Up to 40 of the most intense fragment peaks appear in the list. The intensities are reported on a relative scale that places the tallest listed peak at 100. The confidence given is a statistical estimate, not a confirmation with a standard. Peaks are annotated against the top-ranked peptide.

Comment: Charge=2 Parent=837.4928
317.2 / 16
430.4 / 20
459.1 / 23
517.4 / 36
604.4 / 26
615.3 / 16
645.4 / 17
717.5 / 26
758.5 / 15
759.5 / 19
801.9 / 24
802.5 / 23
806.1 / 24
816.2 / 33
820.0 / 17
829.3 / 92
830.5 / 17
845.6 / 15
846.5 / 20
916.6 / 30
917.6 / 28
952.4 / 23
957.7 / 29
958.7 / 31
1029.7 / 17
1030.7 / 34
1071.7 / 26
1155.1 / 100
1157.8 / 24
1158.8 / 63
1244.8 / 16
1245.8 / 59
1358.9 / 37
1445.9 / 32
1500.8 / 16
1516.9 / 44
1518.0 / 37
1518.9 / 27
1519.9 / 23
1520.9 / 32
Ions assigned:
* 645.4 = y(6)
* 758.5 = y(7) +L
* 957.7 = y(9) +QA
* 1244.8 = y(12) +SSL
* 317.2 = b(1) +[+229.1629]-S
* 430.4 = b(2) +L
* 604.4 = b(4) +SS
* 717.5 = b(5) +L
* 845.6 = b(6) +Q
* 916.6 = b(7) +A
* 1029.7 = b(8) +L
* 517.4 = y(5) or b(3)
* 1157.8 = y(11) or b(9)
Best candidate: [+229.1629]-SLSSLQALQATVAR (99%)
Mods: a TMT 6/10/11-plex tag on the N-terminus
Elemental formula: C69[13C]4H129N20[15N]O23
Monoisotopic mass: 1672.9675 Da
Explained intensity: 24%
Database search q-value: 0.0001
Protein's organism: Homo sapiens
Precursor neutral mass: 1672.971 Da
Order not shown by the fragments: Q9-R14

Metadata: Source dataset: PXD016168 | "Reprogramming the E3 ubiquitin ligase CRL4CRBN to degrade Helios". Origin (species): Homo sapiens. Recorded for this sample: run type: fraction series; strain: Jurkat; material: cells; health: T-cell acute lymphoblastic leukemia cell line; time: 4 hours; tmt channels: vehicle (DMSO) x3, ALV1 1 µM, ALV2 1 µM; fraction: 19. Proteolytic enzyme: trypsin. Instrument and fragmentation method: Orbitrap Fusion Lumos, CID. Fragment tolerance: 0.5 m/z.